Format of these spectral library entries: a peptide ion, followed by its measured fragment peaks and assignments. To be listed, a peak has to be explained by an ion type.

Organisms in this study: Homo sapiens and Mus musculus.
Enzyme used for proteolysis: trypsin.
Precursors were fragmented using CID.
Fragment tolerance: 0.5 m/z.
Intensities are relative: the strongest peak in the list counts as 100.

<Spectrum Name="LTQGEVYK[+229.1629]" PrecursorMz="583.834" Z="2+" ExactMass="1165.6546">
<mz_values>325.13 343.24 376.24 377.08 400.18 476.80 511.23 527.42 529.30 539.33 540.27 574.88 610.28 628.39 638.45 639.45 767.49 773.40 791.33 824.39 825.42 952.55</mz_values>
<intensity_values>6 2 36 1 2 36 9 7 18 100 7 23 17 30 44 3 5 6 13 26 2 4</intensity_values>
<ion>"b(3)-H2O" "b(3)" "y(1)" "y(1) 13C" "b(4)" "y(6)++" "b(5)-H2O" "y(7)++" "b(5)" "y(2)" "y(2) 13C" "p-H2O++" "b(6)-H2O" "b(6)" "y(3)" "y(3) 13C" "y(4)" "b(7)-H2O" "b(7)" "y(5)" "y(5) 13C" "y(6)"</ion>
</Spectrum>
Match probability: 99%

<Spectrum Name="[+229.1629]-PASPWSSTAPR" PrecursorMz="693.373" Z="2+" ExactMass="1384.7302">
<mz_values>255.21 272.11 326.29 343.13 398.20 426.22 457.31 467.44 485.36 618.28 684.30 768.52 804.35 901.36 902.48 924.53 942.72 988.40 1025.45 1043.64 1059.56 1096.44 1114.56</mz_values>
<intensity_values>13 9 5 10 42 5 17 7 70 15 30 19 11 100 13 7 12 48 10 30 36 14 64</intensity_values>
<ion>"y(2)-NH3" "y(2)" "y(3)-NH3" "y(3)" "b(2)" "y(4)-H2O" "a(3)" "b(3)-H2O" "b(3)" "y(6)" "p-H2O++" "b(5)" "y(7)" "y(8)" "y(8) 13C" "b(7)-H2O" "b(7)" "y(9)" "b(8)-H2O" "b(8)" "y(10)" "b(9)-H2O" "b(9)"</ion>
</Spectrum>
Match probability: 99%